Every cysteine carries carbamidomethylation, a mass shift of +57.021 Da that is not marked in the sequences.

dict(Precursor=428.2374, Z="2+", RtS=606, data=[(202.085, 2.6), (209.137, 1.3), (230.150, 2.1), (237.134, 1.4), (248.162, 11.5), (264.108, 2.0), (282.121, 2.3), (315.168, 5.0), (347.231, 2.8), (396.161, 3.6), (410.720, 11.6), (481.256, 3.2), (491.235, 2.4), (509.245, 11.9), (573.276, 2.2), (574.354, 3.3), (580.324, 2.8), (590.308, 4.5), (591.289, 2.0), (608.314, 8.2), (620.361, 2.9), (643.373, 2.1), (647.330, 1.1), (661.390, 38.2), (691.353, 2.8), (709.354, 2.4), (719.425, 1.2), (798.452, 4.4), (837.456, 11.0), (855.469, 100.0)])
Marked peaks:
m/z 248.162: y2
m/z 347.231: y3
m/z 574.354: y5
m/z 661.390: y6
m/z 798.452: y7
m/z 282.121: b3
m/z 396.161: b4
m/z 509.245: b5
m/z 608.314: b6
m/z 709.354: b7
m/z 230.150: y2-H2O
m/z 643.373: y6-H2O
m/z 264.108: b3-H2O
m/z 491.235: b5-H2O
m/z 590.308: b6-H2O
m/z 591.289: b6-NH3
m/z 691.353: b7-H2O
m/z 481.256: a5
m/z 580.324: a6
m/z 855.469: precursor
m/z 315.168: int(SNL)
First choice: GHSNLVTK - 0.99
PTMs: none
Molecular formula: C36H62N12O12
Monoisotopic mass: 854.4610 Da
Precursor mass error: -0.9 ppm
Bond coverage: 7 of 7
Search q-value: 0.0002

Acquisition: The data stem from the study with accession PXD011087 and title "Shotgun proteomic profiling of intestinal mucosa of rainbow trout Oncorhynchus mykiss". The sample was sourced from Oncorhynchus mykiss. Recorded for this sample: material: posterior intestinal mucosa; treatment: mock exposure (sterile tryptic soya broth); time: 3 days post exposure; extract: FASP tryptic digest. Digest: trypsin. What were the spectra measured on? TripleTOF 5600.